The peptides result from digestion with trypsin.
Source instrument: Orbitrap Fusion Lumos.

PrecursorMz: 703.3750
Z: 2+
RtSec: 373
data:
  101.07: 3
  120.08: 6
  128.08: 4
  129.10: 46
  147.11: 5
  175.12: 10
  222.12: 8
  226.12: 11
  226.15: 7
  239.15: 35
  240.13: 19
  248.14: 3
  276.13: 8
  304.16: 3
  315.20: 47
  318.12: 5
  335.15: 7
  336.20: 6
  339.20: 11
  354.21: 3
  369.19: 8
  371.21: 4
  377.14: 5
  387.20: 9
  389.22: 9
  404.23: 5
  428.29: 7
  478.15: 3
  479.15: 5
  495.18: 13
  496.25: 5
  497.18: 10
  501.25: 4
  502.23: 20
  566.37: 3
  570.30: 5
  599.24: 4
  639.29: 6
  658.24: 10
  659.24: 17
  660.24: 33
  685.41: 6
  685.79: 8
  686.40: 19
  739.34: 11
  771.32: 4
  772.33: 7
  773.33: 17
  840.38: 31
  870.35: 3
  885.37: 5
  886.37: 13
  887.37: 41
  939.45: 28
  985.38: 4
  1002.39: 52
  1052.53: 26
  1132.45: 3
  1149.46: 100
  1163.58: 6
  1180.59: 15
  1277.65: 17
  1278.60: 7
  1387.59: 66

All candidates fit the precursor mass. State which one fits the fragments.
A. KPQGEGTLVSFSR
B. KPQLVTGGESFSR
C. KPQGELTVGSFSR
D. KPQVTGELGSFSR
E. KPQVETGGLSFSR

B: KPQLVTGGESFSR.

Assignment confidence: 99%
Fragment assignments: 840.38 y8 | 939.45 y9 | 1052.53 y10 | 1277.65 y12 | 1180.59 y11 | 739.34 y7 | 175.12 y1 | 226.15 b2 | 120.08 immonium F | 336.20 b3-H2O | 1163.58 y11-NH3 | 496.25 y4 | 101.07 immonium Q | 354.21 b3 | 566.37 b5